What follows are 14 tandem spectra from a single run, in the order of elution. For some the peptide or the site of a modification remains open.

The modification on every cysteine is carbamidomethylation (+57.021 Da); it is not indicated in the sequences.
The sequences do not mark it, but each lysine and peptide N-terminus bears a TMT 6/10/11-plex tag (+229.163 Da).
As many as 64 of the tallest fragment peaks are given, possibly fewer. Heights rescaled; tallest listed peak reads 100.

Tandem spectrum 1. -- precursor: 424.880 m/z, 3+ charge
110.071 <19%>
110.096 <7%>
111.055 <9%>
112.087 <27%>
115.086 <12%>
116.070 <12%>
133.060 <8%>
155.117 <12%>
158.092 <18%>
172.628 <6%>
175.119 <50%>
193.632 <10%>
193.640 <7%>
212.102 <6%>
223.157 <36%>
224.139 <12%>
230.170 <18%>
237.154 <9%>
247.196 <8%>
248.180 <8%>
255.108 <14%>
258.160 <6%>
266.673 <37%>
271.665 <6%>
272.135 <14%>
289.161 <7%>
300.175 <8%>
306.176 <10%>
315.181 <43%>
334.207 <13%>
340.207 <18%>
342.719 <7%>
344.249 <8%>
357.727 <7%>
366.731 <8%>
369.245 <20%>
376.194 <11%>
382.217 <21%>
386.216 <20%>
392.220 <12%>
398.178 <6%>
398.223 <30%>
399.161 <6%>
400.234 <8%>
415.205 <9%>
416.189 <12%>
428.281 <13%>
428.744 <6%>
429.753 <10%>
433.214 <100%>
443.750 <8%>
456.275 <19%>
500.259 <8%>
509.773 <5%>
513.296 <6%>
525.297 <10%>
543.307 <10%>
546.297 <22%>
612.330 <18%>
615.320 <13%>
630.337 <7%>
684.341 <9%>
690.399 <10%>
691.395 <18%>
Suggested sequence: RSSS[+79.9663]LGSNR
Probability: 0.70
Lower-ranked matches: RSS[+79.9663]SLGSNR - 0.25
Same sequence; the site is what is uncertain.
Species: Homo sapiens
Assigned peaks for the first candidate:
- 433.214: y4
- 175.119: y1
- 315.181: b4-H3PO4(2+)
- 112.087: imm. R-NH3
- 546.297: y5
- 456.275: b2-NH3
- 230.170: tag ion
- 158.092: y1-NH3
- 272.135: y2-NH3
- 615.320: y6-H3PO4
- 392.220: parent-H3PO4(3+)
- 416.189: y4-NH3
- 376.194: y3
- 543.307: b3-NH3
- 237.154: b2(2+)
- 415.205: y4-H2O
- 443.750: b7-H3PO4(2+)
- 400.234: b6-H3PO4(2+)
- 193.640: b1(2+)
- 289.161: y2
- 271.665: b3-H2O(2+)

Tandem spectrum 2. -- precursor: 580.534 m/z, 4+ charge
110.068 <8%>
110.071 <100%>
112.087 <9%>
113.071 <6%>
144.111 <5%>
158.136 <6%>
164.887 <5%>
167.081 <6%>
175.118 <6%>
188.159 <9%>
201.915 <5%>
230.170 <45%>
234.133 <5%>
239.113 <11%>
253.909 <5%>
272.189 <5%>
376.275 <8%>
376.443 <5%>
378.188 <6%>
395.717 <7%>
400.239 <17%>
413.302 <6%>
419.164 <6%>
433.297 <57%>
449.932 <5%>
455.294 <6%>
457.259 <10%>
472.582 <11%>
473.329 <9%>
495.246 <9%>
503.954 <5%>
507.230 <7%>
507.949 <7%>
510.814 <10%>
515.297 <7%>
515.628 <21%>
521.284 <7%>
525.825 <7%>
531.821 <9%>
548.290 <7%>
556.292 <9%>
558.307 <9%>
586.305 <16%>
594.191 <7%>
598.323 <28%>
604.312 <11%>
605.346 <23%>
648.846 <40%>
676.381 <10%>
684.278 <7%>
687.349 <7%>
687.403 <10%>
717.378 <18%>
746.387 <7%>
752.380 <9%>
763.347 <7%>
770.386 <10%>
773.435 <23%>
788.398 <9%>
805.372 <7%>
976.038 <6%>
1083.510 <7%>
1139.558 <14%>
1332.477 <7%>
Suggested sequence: TS[+79.9663]GETTHTHREPAGDGK
Probability: 0.55
Lower-ranked matches: T[+79.9663]SGETTHTHREPAGDGK - 0.45
Same sequence; the site is what is uncertain.
Species: Homo sapiens
Assigned peaks for the first candidate:
- 110.071: imm. H
- 433.297: y2
- 230.170: tag ion
- 648.846: y10(2+)
- 598.323: y9(2+)
- 605.346: y4
- 773.435: y6
- 717.378: y11(2+)
- 400.239: b2-H3PO4
- 586.305: b4-H3PO4
- 239.113: int TH
- 457.259: b3-H3PO4
- 676.381: y5
- 788.398: b6-H3PO4
- 112.087: imm. R-NH3
- 376.275: y1
- 684.278: b4
- 687.349: b5-H3PO4
- 521.284: y8-NH3(2+)

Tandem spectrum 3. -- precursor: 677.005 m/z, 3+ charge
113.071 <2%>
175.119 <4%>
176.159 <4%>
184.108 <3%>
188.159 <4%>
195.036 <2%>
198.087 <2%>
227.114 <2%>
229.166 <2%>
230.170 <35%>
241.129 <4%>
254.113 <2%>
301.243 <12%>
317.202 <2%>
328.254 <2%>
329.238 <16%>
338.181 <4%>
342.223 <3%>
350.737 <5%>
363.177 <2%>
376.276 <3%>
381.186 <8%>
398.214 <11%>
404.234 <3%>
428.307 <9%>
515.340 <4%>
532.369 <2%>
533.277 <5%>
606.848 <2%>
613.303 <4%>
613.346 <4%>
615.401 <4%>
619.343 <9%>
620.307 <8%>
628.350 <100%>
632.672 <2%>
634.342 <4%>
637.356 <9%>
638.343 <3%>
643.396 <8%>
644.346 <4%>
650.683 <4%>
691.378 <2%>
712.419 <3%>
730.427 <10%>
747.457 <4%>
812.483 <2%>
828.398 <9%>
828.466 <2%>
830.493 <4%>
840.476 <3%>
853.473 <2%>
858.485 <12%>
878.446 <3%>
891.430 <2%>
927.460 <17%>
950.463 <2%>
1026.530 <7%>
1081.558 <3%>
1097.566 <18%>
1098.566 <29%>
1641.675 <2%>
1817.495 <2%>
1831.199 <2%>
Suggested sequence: SSESPSSSPSS[+79.9663]PARK
Probability: 0.45
Lower-ranked matches: SSESPSSS[+79.9663]PSSPARK - 0.30; SSESPSSSPS[+79.9663]SPARK - 0.10
Same sequence; the site is what is uncertain.
Species: Homo sapiens
Assigned peaks for the first candidate:
- 230.170: tag ion
- 620.307: b4
- 350.737: y4(2+)
- 533.277: b3
- 613.303: y9(2+)
- 644.346: parent-H3PO4(3+)
- 342.223: y4-NH3(2+)
- 404.234: b2
- 376.276: y1
- 532.369: y2
- 891.430: b7
- 317.202: b1

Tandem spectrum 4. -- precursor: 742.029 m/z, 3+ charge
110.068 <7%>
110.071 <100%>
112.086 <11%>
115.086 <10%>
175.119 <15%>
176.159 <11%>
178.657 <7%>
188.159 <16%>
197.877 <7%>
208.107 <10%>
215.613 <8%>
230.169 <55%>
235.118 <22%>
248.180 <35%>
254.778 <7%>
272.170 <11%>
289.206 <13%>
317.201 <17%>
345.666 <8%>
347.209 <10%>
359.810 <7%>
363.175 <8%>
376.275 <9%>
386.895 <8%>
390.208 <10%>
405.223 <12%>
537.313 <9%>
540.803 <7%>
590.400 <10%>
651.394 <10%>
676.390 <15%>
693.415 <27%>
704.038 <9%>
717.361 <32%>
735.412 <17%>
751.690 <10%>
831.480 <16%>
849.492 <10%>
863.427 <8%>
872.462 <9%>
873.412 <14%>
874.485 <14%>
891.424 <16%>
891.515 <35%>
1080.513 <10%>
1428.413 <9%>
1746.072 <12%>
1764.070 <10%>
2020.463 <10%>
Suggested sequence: SPSSESS[+79.9663]PQHPTPPARPR
Probability: 0.60
Lower-ranked matches: SPSSES[+79.9663]SPQHPTPPARPR - 0.25; something else - 0.15
Same sequence; the site is what is uncertain.
Assigned peaks for the first candidate:
- 110.071: imm. H
- 230.169: tag ion
- 891.515: y8
- 717.361: b5
- 693.415: y6
- 235.118: int HP
- 317.201: b1
- 175.119: y1
- 676.390: y6-NH3
- 874.485: y8-NH3
- 873.412: b7-H3PO4
- 289.206: a1
- 272.170: y2
- 112.086: imm. R-NH3
- 347.209: y6(2+)
- 363.175: int PQH

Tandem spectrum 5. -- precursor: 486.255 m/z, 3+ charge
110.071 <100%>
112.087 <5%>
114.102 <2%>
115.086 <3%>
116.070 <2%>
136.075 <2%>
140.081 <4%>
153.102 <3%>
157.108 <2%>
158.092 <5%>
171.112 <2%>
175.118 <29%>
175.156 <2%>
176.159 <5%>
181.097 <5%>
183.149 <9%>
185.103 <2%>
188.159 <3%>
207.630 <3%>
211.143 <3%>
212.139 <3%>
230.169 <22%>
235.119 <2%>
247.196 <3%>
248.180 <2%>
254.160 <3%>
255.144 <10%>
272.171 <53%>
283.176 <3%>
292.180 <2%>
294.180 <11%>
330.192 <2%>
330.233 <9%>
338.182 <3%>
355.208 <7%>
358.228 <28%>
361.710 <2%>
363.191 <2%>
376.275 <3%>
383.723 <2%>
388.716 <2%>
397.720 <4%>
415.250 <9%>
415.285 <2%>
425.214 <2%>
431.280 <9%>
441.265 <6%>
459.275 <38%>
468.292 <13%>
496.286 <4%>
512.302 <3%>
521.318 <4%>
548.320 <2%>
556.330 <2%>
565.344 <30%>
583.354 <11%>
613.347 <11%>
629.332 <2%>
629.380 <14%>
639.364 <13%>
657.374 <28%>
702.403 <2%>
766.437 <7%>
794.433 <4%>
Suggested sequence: QTPTHPLT[+79.9663]PR
Probability: 0.99
Mods: phosphorylation on T8 | Bonds covered: 7 of 9 | Species: Homo sapiens
Assigned peaks:
- 110.071: imm. H
- 272.171: y2
- 459.275: b2
- 565.344: y5-H3PO4
- 175.118: y1
- 358.228: b1
- 657.374: b4
- 230.169: tag ion
- 629.380: a4
- 639.364: b4-H2O
- 468.292: y4-H3PO4
- 255.144: y2-NH3
- 183.149: int PL-CO
- 330.233: a1
- 431.280: a2
- 766.437: a5
- 355.208: y3-H3PO4
- 441.265: b2-H2O
- 158.092: y1-NH3
- 112.087: imm. R-NH3
- 794.433: b5
- 397.720: b5(2+)
- 211.143: int PL
- 254.160: y2-H2O
- 283.176: y5-H3PO4(2+)
- 556.330: b3
- 388.716: b5-H2O(2+)
- 157.108: y1-H2O
- 702.403: y6-H3PO4
- 235.119: int HP

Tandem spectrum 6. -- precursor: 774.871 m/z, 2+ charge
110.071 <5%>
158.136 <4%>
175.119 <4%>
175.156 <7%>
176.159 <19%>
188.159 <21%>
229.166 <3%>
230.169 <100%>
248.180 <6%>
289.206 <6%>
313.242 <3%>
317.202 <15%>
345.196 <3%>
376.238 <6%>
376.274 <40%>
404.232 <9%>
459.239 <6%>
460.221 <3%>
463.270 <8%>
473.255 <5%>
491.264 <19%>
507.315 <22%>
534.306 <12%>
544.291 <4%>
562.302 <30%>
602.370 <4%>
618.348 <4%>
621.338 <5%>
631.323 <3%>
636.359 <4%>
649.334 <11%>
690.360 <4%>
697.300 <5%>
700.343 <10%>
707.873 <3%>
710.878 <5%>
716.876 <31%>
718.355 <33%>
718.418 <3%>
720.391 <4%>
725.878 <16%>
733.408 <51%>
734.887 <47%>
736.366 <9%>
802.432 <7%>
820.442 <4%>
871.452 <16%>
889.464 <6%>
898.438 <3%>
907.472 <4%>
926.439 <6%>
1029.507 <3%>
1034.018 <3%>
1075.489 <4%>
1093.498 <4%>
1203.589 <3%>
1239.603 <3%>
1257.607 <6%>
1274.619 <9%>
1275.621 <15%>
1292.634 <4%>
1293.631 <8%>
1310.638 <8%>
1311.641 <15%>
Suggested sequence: SSSASS[+79.9663]PEMK
Probability: 0.95
Mods: phosphorylation on S6 | Bonds covered: 9 of 9 | Species: Homo sapiens
Assigned peaks:
- 230.169: tag ion
- 733.408: y4
- 376.274: y1
- 718.355: b6-H3PO4
- 562.302: b4
- 507.315: y2
- 491.264: b3
- 725.878: parent-H3PO4(2+)
- 317.202: b1
- 534.306: a4
- 649.334: b5
- 404.232: b2
- 463.270: a3
- 802.432: y5-H3PO4
- 289.206: a1
- 376.238: a2
- 889.464: y6-H3PO4
- 621.338: a5
- 473.255: b3-H2O
- 618.348: y3-H2O
- 1075.489: b9-H3PO4
- 544.291: b4-H2O
- 636.359: y3
- 631.323: b5-H2O

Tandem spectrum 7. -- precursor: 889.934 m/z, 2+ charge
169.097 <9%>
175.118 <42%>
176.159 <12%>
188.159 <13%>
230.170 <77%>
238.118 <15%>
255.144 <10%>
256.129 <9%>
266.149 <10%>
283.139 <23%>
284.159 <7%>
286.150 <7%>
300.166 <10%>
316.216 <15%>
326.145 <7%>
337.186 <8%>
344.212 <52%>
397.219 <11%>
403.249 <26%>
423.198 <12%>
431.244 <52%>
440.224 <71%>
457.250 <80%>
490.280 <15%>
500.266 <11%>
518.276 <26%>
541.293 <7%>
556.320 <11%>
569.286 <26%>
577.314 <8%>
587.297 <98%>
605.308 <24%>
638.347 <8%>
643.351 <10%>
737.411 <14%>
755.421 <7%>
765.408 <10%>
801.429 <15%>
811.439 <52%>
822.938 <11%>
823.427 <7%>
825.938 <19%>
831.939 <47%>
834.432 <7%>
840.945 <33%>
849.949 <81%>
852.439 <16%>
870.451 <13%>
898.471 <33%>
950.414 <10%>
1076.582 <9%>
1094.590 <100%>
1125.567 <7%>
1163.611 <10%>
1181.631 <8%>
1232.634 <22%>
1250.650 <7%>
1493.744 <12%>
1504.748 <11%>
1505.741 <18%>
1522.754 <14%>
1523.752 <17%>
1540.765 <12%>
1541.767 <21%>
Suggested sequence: NSSS[+79.9663]PVSPASVPGQR
Probability: 0.80
Lower-ranked matches: NSSSPVS[+79.9663]PASVPGQR - 0.20
Same sequence; the site is what is uncertain.
Species: Homo sapiens
Assigned peaks for the first candidate:
- 1094.590: y11
- 587.297: b4-H3PO4
- 457.250: y4
- 230.170: tag ion
- 440.224: y4-NH3
- 431.244: b2
- 344.212: b1
- 811.439: y8
- 175.118: y1
- 840.945: parent-H3PO4(2+)
- 898.471: y9
- 518.276: b3
- 403.249: a2
- 283.139: int PGQ
- 490.280: a3
- 238.118: int SPA-H2O
- 316.216: a1
- 870.451: b7-H3PO4
- 556.320: y5
- 500.266: b3-H2O
- 397.219: y8-H2O(2+)
- 1163.611: y12-H3PO4
- 950.414: b7-H2O
- 266.149: int PVS-H2O
- 643.351: y6
- 169.097: int PA
- 256.129: int SPA
- 1076.582: y11-H2O
- 1125.567: b10-H3PO4
- 284.159: int PVS
- 1250.650: y13-H3PO4
- 286.150: y2-NH3

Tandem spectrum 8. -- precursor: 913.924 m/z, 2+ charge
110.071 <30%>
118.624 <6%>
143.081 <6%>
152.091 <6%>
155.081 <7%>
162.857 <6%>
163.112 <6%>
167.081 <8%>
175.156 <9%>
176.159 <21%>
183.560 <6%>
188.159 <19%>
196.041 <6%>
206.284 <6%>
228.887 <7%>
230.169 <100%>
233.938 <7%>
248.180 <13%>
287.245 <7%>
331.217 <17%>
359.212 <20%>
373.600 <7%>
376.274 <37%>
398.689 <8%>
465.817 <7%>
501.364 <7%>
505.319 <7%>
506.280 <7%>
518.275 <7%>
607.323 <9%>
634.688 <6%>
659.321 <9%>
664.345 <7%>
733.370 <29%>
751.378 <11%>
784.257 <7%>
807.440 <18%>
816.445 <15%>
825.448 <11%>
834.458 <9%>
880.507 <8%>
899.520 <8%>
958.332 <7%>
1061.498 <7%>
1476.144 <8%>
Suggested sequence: EFTGSPPSS[+79.9663]AT[+79.9663]K
Probability: 0.35
Lower-ranked matches: EFTGSPPS[+79.9663]SAT[+79.9663]K - 0.30; EFTGSPPS[+79.9663]S[+79.9663]ATK - 0.25; EFTGS[+79.9663]PPSSAT[+79.9663]K - 0.05
Same sequence; the site is what is uncertain.
Species: Homo sapiens
Assigned peaks for the first candidate:
- 230.169: tag ion
- 376.274: y1
- 733.370: b5-H2O
- 359.212: b1
- 331.217: a1
- 751.378: b5
- 607.323: b3
- 506.280: b2
- 664.345: b4

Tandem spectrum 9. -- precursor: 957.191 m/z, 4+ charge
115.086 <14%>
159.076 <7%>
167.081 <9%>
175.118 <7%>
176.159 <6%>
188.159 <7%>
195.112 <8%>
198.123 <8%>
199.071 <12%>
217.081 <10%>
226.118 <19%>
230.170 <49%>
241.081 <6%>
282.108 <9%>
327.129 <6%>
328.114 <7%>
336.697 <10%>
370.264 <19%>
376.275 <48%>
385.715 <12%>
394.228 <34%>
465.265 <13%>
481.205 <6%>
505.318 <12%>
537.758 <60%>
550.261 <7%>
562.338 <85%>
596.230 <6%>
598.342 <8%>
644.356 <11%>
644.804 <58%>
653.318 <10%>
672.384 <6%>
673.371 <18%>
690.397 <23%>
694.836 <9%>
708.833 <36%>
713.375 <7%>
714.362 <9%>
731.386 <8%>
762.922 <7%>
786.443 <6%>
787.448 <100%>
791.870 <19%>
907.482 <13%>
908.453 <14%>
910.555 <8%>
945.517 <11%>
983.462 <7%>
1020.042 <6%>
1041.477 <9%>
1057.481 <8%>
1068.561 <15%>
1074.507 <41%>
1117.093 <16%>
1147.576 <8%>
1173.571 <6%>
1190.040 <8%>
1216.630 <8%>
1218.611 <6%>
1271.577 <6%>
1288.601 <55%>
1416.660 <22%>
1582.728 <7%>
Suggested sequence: REESPMDVDQPS[+79.9663]PSAQDTQSIASDGTPQGEK
Probability: 0.98
Mods: phosphorylation on S12 | Bonds covered: 14 of 30 | Species: Homo sapiens
Assigned peaks:
- 787.448: y5
- 562.338: y3
- 537.758: b7(2+)
- 644.804: b9(2+)
- 1288.601: b9
- 230.170: tag ion
- 376.275: y1
- 1074.507: b7
- 708.833: b10(2+)
- 394.228: y5(2+)
- 690.397: y4
- 1416.660: b10
- 226.118: int QP
- 791.870: b12-H3PO4(2+)
- 673.371: y4-NH3
- 385.715: y5-NH3(2+)
- 505.318: y2
- 199.071: int ES-H2O
- 945.517: y7
- 644.356: b3
- 336.697: y4-H2O(2+)
- 217.081: int ES
- 714.362: b4-NH3
- 731.386: b4
- 1057.481: b7-NH3
- 1147.576: y9
- 198.123: int QP-CO
- 983.462: b16-H3PO4(2+)
- 1582.728: b12-H3PO4
- 159.076: int SA
- 713.375: b4-H2O
- 1218.611: y10
- 1173.571: b8
- 1271.577: b9-NH3
- 672.384: y4-H2O

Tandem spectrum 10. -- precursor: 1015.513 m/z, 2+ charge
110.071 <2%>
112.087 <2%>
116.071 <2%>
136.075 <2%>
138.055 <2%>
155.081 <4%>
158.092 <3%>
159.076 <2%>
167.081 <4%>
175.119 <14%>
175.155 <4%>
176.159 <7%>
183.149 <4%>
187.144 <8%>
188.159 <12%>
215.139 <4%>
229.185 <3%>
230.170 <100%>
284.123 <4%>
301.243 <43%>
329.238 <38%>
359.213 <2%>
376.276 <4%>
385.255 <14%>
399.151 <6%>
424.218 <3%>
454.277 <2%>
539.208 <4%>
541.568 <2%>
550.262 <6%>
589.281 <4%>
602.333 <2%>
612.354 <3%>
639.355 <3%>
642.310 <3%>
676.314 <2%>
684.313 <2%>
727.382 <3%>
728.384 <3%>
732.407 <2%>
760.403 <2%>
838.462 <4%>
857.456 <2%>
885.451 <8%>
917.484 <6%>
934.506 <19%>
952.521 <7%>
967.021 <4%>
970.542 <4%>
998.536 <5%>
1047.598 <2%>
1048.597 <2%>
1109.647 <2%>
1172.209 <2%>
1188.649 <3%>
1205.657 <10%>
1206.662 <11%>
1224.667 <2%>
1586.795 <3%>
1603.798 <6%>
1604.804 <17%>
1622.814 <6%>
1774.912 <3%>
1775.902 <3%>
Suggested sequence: VPGEDGTLPPTQGS[+79.9663]PLR
Probability: 0.98
Mods: phosphorylation on S14 | Bonds covered: 7 of 16 | Species: Homo sapiens
Assigned peaks:
- 230.170: tag ion
- 301.243: a1
- 329.238: b1
- 934.506: y9-H3PO4
- 385.255: y3
- 175.119: y1
- 1206.662: y12-H3PO4 M+1
- 1205.657: y12-H3PO4
- 885.451: b7
- 399.151: int PGED
- 1603.798: y16-H3PO4
- 998.536: b8
- 284.123: int PGE
- 970.542: a8
- 727.382: b5
- 612.354: b4
- 158.092: y1-NH3
- 424.218: int PPTQ
- 639.355: y6-H3PO4
- 1048.597: y10-H3PO4 M+1
- 1047.598: y10-H3PO4
- 857.456: a7
- 454.277: y4-H3PO4
- 112.087: imm. R-NH3

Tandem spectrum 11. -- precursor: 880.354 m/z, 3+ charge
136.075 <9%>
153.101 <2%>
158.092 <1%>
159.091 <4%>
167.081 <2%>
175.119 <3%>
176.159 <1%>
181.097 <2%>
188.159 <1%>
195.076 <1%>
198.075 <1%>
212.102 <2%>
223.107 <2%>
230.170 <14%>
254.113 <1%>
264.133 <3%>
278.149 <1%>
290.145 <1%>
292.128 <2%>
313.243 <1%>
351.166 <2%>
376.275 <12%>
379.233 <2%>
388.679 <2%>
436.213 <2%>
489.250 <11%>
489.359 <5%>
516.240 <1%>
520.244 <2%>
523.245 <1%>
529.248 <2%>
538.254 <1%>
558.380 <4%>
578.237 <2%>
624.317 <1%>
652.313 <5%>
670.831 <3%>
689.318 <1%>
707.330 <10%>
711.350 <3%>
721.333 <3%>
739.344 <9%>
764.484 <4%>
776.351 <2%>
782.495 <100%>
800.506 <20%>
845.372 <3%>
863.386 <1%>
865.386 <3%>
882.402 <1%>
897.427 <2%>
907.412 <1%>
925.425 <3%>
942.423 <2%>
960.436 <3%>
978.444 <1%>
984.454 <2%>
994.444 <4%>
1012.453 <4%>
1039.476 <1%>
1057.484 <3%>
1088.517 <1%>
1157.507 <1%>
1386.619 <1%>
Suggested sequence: GSDYSWSYQT[+79.9663]PPSS[+79.9663]PSSSSSR
Probability: 0.95
Mods: phosphorylation on T10 and phosphorylation on S14 | Bonds covered: 10 of 20 | Species: Homo sapiens
Assigned peaks:
- 230.170: tag ion
- 489.250: b3
- 707.330: y7
- 739.344: b5
- 136.075: imm. Y
- 652.313: b4
- 1012.453: b7
- 159.091: imm. W
- 994.444: b7-H2O
- 175.119: y1
- 711.350: a5
- 1057.484: y11-H3PO4
- 925.425: b6
- 960.436: y10-H3PO4
- 721.333: b5-H2O
- 897.427: a6
- 578.237: y11(2+)
- 776.351: y8-H3PO4
- 388.679: y8-H3PO4(2+)
- 436.213: y4
- 984.454: a7
- 529.248: y11-H3PO4(2+)
- 624.317: a4
- 1386.619: b10-H3PO4
- 863.386: y9-H3PO4
- 158.092: y1-NH3
- 523.245: y5
- 907.412: b6-H2O
- 689.318: y7-H2O
- 1157.507: b8-H2O

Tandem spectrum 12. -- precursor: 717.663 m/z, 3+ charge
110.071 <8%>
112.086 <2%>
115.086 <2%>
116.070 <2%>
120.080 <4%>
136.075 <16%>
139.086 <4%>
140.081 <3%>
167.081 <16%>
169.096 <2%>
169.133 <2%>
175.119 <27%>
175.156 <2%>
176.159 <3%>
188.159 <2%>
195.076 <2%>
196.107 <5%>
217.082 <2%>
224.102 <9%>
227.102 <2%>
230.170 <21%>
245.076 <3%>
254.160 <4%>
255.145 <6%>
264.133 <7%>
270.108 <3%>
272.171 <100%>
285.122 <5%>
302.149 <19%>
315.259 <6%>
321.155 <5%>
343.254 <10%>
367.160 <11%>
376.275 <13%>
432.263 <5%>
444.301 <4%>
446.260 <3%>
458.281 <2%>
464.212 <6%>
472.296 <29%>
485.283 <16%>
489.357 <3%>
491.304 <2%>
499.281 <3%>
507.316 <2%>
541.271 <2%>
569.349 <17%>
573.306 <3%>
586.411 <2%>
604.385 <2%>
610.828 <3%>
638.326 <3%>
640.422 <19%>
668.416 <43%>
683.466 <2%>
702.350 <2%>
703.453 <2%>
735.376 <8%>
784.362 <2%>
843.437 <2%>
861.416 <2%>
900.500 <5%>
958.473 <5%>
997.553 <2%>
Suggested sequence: LEPVYS[+79.9663]PPGS[+79.9663]PPPGDPR
Probability: 0.99
Mods: phosphorylation on S6 and phosphorylation on S10 | Bonds covered: 9 of 16 | Species: Homo sapiens
Assigned peaks:
- 272.171: y2
- 668.416: b4
- 472.296: b2
- 175.119: y1
- 230.170: tag ion
- 640.422: a4
- 569.349: b3
- 136.075: imm. Y
- 367.160: int PPGD
- 343.254: b1
- 735.376: y7
- 464.212: int PPPGD
- 255.145: y2-NH3
- 315.259: a1
- 958.473: y10-H3PO4
- 900.500: b6-H3PO4
- 254.160: y2-H2O
- 444.301: a2
- 638.326: y6
- 270.108: int PGD
- 112.086: imm. R-NH3
- 541.271: y5
- 997.553: b7-H3PO4
- 227.102: int EP
- 861.416: y9-H3PO4

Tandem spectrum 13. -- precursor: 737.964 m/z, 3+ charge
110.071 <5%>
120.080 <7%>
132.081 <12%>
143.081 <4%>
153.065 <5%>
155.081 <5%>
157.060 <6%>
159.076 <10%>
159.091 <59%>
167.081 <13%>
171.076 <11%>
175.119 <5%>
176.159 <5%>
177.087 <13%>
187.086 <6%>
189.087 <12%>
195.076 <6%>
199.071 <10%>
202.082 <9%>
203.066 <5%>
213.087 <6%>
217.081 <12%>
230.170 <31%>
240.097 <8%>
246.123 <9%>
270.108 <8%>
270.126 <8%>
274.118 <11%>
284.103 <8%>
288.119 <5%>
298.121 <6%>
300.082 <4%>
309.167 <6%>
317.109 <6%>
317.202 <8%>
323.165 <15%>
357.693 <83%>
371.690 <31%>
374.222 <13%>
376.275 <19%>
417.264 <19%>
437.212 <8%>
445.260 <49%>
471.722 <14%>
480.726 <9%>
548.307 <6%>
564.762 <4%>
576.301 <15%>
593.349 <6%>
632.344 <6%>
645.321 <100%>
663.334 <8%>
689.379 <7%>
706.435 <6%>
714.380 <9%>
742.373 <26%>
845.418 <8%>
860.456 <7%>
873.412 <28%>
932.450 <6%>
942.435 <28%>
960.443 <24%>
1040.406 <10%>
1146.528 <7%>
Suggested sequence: SGAMS[+79.9663]PMSWNSDASTSEAS
Probability: 0.99
Mods: phosphorylation on S5 | Bonds covered: 5 of 18 | Species: Homo sapiens
Assigned peaks:
- 645.321: b5-H3PO4
- 159.091: imm. W
- 445.260: b3
- 230.170: tag ion
- 873.412: b7-H3PO4
- 742.373: b6-H3PO4
- 960.443: b8-H3PO4
- 417.264: a3
- 576.301: b4
- 177.087: y2
- 374.222: b2
- 217.081: int SE
- 189.087: int ST
- 274.118: int SW
- 171.076: int ST-H2O
- 1040.406: b8-H2O
- 159.076: y2-H2O
- 199.071: int SE-H2O
- 202.082: int NS
- 246.123: int SW-CO
- 317.202: b1
- 1146.528: b9-H3PO4
- 548.307: a4
- 317.109: int NSD
- 288.119: y3-H2O
- 203.066: int SD

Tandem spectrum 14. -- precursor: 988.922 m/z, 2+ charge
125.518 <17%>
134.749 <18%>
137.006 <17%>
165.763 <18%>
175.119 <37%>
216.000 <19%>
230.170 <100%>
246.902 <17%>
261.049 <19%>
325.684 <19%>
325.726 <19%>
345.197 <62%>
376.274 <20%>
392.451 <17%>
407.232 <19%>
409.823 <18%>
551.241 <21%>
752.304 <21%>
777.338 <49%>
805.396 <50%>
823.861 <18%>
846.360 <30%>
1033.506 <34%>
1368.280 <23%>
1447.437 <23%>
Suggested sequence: DISMEIDS[+79.9663]PENMMR
Probability: 0.90
Mods: phosphorylation on S8 | Bonds covered: 6 of 13 | Species: Homo sapiens
Assigned peaks:
- 230.170: tag ion
- 345.197: b1
- 805.396: b5
- 777.338: y6
- 175.119: y1
- 1033.506: b7
- 846.360: y7-H3PO4
- 551.241: y4

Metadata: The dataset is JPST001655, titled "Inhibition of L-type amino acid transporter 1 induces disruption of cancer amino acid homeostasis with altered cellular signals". The origin of the sample is Homo sapiens. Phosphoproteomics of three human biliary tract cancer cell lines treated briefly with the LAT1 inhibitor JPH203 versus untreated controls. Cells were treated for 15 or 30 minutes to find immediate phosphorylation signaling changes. Protein digestion was performed with trypsin. Measurements were performed with Q Exactive as the instrument.